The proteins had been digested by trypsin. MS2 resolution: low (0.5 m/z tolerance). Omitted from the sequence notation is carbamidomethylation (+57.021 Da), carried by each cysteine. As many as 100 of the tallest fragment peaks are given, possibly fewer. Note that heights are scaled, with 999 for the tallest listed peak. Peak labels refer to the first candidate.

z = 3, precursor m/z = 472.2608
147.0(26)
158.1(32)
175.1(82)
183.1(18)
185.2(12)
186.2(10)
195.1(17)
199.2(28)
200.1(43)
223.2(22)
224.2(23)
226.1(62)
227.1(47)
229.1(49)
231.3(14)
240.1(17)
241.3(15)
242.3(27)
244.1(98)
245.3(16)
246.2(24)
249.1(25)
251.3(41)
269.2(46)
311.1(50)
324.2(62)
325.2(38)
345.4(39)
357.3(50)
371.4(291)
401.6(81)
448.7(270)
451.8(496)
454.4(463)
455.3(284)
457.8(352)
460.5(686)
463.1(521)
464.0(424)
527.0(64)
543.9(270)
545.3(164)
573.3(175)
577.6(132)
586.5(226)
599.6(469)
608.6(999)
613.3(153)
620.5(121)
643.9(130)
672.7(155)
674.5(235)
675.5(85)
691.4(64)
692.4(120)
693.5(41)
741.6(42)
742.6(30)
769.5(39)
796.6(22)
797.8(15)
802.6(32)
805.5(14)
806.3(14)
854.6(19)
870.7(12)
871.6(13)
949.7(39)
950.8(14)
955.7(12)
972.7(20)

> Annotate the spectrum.
147.0	y1
200.1	b2
226.1	y2-H2O
244.1	y2
345.4	y3
371.4	b6++
401.6	y7++
448.7	y11+++
543.9	y9++
545.3	y5
577.6	b10-H2O++
586.5	b10++
608.6	y10++
613.3	b5
672.7	y11++
674.5	y6
675.5	y6 13C
741.6	b6
802.6	y7

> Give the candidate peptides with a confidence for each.
AKEHFKEVTTPK (high)

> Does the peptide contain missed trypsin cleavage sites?
2 missed: after K2 and K6.

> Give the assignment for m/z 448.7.
At m/z 448.7: y11+++, corresponding to the last 11 residues (KEHFKEVTTPK), charge 3+.